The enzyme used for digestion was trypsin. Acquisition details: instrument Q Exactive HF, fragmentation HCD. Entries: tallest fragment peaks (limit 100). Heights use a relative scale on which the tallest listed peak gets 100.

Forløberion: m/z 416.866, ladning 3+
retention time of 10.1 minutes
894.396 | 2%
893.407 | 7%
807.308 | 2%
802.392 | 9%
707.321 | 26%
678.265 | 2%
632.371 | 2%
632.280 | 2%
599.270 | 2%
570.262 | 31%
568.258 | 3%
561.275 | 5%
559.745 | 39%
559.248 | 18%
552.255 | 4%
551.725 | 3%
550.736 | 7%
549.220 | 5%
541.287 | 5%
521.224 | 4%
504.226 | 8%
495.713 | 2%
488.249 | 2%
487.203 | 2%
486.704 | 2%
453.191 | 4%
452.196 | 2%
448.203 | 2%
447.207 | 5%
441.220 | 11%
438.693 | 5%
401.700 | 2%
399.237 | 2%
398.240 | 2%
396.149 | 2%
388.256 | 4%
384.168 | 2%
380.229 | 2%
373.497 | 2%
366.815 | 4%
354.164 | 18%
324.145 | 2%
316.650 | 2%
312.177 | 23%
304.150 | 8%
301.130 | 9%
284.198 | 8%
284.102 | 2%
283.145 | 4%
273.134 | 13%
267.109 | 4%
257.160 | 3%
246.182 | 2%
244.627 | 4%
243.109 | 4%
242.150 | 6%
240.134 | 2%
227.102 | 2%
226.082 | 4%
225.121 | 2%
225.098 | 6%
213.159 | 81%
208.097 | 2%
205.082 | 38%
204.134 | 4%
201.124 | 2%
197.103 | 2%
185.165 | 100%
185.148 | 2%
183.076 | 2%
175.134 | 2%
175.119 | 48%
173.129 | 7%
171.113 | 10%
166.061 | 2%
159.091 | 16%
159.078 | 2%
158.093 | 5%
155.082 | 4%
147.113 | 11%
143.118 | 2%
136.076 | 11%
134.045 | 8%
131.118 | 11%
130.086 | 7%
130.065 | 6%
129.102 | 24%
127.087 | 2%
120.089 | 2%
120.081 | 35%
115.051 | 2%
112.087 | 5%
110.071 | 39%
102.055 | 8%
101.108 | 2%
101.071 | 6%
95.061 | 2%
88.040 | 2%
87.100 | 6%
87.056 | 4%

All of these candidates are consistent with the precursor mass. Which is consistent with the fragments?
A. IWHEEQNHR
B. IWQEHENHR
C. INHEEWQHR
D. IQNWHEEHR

IQNWHEEHR, labeled D. The counts of b and y ions that match are 3 for A, 3 for B, 3 for C and 11 for D.

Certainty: near certain, 99%
Marked peaks:
mz,ion
175.119,y1
312.177,y2
441.220,y3
570.262,y4
707.321,y5
354.164,y5^2+
893.407,y6
447.207,y6^2+
504.226,y7^2+
568.258,y8^2+
242.150,b2
158.093,y1-NH3
552.255,y4-H2O
438.693,y6-NH3^2+
495.713,y7-NH3^2+
559.248,y8-H2O^2+
559.745,y8-NH3^2+
225.121,b2-NH3
396.149,internal HEE
453.191,internal WHE
87.056,imm. N
101.071,imm. Q
102.055,imm. E
110.071,imm. H
112.087,imm. R-NH3
159.091,imm. W